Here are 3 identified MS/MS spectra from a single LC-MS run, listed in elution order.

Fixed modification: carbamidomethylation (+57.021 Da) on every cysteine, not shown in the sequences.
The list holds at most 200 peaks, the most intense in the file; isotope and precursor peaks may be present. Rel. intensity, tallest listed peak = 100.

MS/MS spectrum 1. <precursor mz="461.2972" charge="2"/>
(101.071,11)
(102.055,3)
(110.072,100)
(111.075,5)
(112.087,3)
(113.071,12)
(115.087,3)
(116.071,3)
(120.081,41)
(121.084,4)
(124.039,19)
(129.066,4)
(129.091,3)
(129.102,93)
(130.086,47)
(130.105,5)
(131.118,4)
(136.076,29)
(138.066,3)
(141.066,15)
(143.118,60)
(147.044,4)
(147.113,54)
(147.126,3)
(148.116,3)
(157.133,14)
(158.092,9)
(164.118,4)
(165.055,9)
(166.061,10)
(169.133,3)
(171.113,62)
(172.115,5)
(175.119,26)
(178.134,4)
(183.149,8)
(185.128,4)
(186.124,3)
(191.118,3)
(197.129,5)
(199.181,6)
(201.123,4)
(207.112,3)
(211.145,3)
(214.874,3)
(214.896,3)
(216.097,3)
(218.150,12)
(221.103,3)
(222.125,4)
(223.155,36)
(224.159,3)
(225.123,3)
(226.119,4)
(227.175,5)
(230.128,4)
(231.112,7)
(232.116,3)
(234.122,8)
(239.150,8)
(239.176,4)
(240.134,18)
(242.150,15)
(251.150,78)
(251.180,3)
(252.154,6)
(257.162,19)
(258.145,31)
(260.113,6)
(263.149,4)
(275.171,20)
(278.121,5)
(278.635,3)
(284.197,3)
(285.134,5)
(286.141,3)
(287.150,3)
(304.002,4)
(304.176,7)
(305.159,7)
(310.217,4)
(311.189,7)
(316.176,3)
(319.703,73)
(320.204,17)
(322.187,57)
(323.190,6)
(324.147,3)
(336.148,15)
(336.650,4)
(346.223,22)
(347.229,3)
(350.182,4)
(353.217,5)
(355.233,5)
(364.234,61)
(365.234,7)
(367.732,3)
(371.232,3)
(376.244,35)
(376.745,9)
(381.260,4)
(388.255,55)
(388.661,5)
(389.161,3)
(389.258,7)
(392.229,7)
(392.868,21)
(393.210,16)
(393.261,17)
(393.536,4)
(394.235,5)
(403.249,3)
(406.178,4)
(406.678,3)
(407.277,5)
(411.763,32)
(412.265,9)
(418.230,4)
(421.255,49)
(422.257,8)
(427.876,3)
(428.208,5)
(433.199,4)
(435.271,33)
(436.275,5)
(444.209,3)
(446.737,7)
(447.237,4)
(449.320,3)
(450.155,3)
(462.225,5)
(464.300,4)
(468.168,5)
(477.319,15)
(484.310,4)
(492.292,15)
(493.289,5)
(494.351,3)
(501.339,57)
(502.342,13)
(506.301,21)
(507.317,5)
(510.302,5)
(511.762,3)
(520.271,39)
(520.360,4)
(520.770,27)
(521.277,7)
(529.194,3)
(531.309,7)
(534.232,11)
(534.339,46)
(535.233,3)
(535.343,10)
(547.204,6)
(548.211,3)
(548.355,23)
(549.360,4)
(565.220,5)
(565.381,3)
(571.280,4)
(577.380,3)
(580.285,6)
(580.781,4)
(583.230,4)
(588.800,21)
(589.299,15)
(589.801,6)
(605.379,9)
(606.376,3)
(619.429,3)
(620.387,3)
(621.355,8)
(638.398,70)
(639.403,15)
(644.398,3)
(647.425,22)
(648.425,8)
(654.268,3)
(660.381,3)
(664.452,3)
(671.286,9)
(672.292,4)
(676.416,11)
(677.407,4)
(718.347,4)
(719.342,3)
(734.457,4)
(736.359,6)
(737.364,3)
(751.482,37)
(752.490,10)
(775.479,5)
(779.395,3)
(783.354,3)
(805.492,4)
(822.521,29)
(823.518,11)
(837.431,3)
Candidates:
* VALHILQK (secure, 99%)
Modifications: none; Formula: C43H76N12O10; Explained intensity: 63%; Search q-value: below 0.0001; Protein: cysteine synthase (cysK_1, A0AAI8MLZ8); Order taken from the database: none
Peak assignments: imm Q 101.071, imm H 110.072, imm H iso1 111.075, y_1-H2O 129.102, y_1-NH3 130.086, y_1-H2O iso1 130.105, a_2 143.118, y_1 147.113, y_1 iso1 148.116, int. AL-CO 157.133, b_2 171.113, b_2 iso1 172.115, int. AL 185.128, int. IL-CO 199.181, int. LH-CO 223.155, int. LH-CO iso1 224.159, int. IL 227.175, int. LQ 242.150, int. LH 251.150, int. LH iso1 252.154, y_2-H2O 257.162, y_2-NH3 258.145, y_2 275.171, b_3 284.197, y_5-NH3++ 311.189, y_5++ 319.703, y_5++ iso1 320.204, int. ALH 322.187, int. ALH iso1 323.190, int. ILQ 355.233, int. LHI 364.234, int. LHI iso1 365.234, y_6-NH3++ 367.732, y_3-NH3 371.232, y_6++ 376.244, y_6++ iso1 376.745, y_3 388.255, y_3 iso1 389.258, a_4 393.261, b_4-H2O 403.249, y_7++ 411.763, y_7++ iso1 412.265, b_4 421.255, b_4 iso1 422.257, int. ALHI 435.271, int. ALHI iso1 436.275, int. LHIL 477.319, y_4-NH3 484.310, int. HILQ 492.292, y_4 501.339, y_4 iso1 502.342, b_5 534.339, b_5 iso1 535.343, a_6 619.429, y_5 638.398, y_5 iso1 639.403, b_6 647.425, b_6 iso1 648.425, y_6-NH3 734.457, y_6 751.482, y_6 iso1 752.490, b_7 775.479, y_7-NH3 805.492, y_7 822.521, y_7 iso1 823.518

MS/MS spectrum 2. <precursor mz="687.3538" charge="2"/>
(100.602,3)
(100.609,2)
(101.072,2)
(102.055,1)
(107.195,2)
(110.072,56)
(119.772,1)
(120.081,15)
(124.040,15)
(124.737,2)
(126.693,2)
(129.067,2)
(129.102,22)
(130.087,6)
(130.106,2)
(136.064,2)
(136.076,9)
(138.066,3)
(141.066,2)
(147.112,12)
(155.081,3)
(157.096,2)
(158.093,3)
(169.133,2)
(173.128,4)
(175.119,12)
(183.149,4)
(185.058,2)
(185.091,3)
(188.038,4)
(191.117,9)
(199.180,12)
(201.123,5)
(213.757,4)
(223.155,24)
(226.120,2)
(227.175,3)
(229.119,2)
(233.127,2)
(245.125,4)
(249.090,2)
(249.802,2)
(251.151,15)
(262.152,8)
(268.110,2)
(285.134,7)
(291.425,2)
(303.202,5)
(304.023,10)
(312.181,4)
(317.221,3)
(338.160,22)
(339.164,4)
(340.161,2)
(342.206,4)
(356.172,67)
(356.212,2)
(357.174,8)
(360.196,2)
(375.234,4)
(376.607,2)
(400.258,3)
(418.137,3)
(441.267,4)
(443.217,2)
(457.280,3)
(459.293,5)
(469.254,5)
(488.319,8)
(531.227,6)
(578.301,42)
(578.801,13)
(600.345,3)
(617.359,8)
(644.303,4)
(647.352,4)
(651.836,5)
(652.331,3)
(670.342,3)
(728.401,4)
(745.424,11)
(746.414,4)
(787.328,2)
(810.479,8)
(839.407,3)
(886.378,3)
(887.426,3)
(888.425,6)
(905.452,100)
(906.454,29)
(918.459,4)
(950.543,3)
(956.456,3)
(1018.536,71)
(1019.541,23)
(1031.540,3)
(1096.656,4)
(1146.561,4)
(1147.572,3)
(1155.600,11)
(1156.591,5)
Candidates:
* AFHICQELISR (secure, 99%)
Modifications: only the fixed ones; Formula: C60H96N18O17S; Explained intensity: 73%; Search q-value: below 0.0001; Protein: Damage-control phosphatase ARMT1-like metal-binding domain-containing protein (HCBAA847_0419, A0AAI8MLX6); Order taken from the database: none
Peak assignments: imm Q 101.072, imm E 102.055, imm H 110.072, imm F 120.081, y_1-NH3 158.093, int. IS-CO 173.128, y_1 175.119, a_2 191.117, int. LI-CO 199.180, int. IS 201.123, int. HI-CO 223.155, int. LI 227.175, y_2-NH3 245.125, int. HI 251.151, y_2 262.152, int. FH 285.134, b_3-H2O 338.160, b_3-H2O iso1 339.164, b_3 356.172, b_3 iso1 357.174, y_3 375.234, int. CQE 418.137, b_4 469.254, y_4 488.319, int. ICQE 531.227, y_9++ 578.301, y_9++ iso1 578.801, y_5-NH3 600.345, y_5 617.359, y_10++ 651.836, y_6-NH3 728.401, y_6 745.424, b_7 886.378, y_7-NH3 888.425, y_7 905.452, y_7 iso1 906.454, y_8 1018.536, y_8 iso1 1019.541, y_9 1155.600

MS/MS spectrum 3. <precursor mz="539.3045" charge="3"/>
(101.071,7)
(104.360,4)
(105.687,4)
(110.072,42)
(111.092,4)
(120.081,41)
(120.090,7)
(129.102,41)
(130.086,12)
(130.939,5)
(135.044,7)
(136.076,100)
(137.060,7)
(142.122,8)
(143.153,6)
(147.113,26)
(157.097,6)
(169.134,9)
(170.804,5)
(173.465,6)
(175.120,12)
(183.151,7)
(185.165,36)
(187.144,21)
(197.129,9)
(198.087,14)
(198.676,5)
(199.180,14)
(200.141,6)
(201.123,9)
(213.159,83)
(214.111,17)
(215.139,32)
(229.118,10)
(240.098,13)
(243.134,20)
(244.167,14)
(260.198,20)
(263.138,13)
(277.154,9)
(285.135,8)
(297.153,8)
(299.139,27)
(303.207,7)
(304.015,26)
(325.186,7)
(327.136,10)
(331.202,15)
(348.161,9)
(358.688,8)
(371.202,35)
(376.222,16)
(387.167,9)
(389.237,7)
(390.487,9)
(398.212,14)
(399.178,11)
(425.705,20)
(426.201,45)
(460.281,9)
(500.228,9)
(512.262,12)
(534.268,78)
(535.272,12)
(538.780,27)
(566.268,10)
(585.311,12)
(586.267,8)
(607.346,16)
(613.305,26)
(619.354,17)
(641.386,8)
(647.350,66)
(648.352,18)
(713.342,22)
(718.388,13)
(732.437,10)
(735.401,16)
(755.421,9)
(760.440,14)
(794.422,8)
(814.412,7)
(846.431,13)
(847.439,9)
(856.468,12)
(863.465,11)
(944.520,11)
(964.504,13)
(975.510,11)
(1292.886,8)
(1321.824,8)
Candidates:
* RVDYLLTNFHLPK (secure, 99%)
Modifications: none; Formula: C76H118N20O19; Explained intensity: 39%; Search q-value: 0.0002; Protein: S-adenosylmethionine:tRNA ribosyltransferase-isomerase (queA, A0AAI8MPA3); Order taken from the database: R1-D3, F9-L11
Peak assignments: imm H 110.072, imm F 120.081, y_1-H2O 129.102, y_1-NH3 130.086, imm Y 136.076, y_1 147.113, y_2 244.167, b_3 371.202, int. NFH 399.178, int. TNFH 500.228, int. NFHL 512.262, b_4 534.268, b_4 iso1 535.272, a_5 619.354, y_5 641.386, b_5 647.350, b_5 iso1 648.352, a_6 732.437, b_12++ 735.401, y_6 755.421, b_6 760.440, y_7 856.468

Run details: The sample was prepared from Helicobacter cinaedi CCUG 18818 = ATCC BAA-847. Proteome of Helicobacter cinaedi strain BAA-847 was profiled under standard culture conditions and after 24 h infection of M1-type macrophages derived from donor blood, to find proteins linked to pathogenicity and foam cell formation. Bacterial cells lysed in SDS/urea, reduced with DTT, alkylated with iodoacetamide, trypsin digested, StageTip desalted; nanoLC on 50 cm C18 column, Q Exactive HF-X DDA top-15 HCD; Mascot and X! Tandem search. Sample details: strain: ATCC BAA-847. Protease used: trypsin.